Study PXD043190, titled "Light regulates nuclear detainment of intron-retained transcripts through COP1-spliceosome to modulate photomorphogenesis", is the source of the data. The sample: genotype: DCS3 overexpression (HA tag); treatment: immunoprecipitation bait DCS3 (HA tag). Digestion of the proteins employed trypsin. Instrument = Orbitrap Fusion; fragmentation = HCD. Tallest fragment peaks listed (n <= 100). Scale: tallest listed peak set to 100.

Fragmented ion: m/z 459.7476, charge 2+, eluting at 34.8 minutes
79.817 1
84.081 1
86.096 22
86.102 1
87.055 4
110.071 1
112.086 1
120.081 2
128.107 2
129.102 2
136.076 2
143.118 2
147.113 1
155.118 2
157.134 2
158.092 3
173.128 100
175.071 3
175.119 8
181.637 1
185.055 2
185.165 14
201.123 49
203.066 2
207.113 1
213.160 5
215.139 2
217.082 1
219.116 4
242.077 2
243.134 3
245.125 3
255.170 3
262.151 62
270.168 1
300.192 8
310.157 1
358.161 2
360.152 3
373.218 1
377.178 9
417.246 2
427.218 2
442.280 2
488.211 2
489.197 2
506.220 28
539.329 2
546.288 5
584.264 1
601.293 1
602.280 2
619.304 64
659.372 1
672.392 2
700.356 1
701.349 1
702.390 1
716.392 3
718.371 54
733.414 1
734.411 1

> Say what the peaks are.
[(175.119, "y1"), (262.151, "y2"), (377.178, "y3"), (506.220, "y4"), (619.304, "y5"), (310.157, "y5++"), (718.371, "y6"), (201.123, "b2"), (300.192, "b3"), (158.092, "y1-NH3"), (245.125, "y2-NH3"), (360.152, "y3-NH3"), (488.211, "y4-H2O"), (489.197, "y4-NH3"), (601.293, "y5-H2O"), (602.280, "y5-NH3"), (700.356, "y6-H2O"), (701.349, "y6-NH3"), (173.128, "a2"), (175.071, "int DS-CO"), (185.055, "int DS-H2O"), (185.165, "int LV-CO"), (203.066, "int DS"), (213.160, "int LV"), (215.139, "int LE-CO"), (243.134, "int LE"), (358.161, "int LED"), (86.096, "Imm-L/I"), (112.086, "Imm-R-NH3")]

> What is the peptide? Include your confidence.
SLVLEDSR - 99%

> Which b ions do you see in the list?
b2 and b3.

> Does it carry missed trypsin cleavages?
None present.